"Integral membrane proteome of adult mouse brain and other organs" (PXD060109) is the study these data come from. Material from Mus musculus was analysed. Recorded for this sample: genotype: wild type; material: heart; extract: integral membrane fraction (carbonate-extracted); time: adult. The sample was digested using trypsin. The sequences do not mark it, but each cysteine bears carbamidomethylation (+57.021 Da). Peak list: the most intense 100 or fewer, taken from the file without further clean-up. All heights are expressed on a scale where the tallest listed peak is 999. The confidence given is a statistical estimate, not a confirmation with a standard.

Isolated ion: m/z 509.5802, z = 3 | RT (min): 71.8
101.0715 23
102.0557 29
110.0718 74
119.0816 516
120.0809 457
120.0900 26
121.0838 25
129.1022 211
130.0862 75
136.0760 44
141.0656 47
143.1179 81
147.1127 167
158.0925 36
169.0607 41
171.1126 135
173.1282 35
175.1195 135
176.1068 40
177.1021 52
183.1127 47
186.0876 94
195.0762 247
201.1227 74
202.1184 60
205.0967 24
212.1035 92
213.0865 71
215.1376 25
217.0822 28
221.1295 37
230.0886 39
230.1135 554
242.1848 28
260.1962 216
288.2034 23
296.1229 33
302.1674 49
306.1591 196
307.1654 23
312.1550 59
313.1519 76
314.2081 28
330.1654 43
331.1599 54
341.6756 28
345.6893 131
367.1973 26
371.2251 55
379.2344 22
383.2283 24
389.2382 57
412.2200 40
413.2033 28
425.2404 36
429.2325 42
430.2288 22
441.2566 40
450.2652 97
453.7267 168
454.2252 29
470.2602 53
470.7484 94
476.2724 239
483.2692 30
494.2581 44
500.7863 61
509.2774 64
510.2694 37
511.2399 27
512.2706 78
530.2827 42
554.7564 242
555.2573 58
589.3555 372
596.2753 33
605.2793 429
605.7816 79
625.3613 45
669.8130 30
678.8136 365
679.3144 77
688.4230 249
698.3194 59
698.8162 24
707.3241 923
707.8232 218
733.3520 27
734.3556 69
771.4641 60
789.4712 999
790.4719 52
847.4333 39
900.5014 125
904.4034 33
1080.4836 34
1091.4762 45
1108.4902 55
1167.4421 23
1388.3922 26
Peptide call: LGFTSDTDRVEMR 0.99
Modified residues: none; Theoretical neutral mass: 1525.7195 Da; Backbone bonds with an ion: 9 of 12; Observed mass: 1525.719 Da; Residues whose order the peaks leave open: T7-D8, R9-E11
Labelled peaks:
175.1195,y1
306.1591,y2
345.6893,y5^2
453.7267,y7^2
511.2399,y8^2
554.7564,y9^2
605.2793,y10^2
678.8136,y11^2
707.3241,y12^2
171.1126,b2
158.0925,y1-NH3
1091.4762,y9-NH3
596.2753,y10-H2O^2
669.8130,y11-H2O^2
698.3194,y12-H2O^2
143.1179,a2
102.0557,Imm-E
120.0809,Imm-F
121.0838,Imm-F M+1
307.1654,y2 M+1
454.2252,y7^2 M+1
555.2573,y9^2 M+1
605.7816,y10^2 M+1
679.3144,y11^2 M+1
698.8162,y12-H2O^2 M+1
707.8232,y12^2 M+1
Further peaks fit a co-eluting peptide: TQTVLSELK (2+, m/z 509.79): y1 147.1127, b2 230.1135, y2 260.1962, b3 331.1599, y3 389.2382, b4 430.2288, y4 476.2724, y5 589.3555, y6 688.4230, y7 789.4712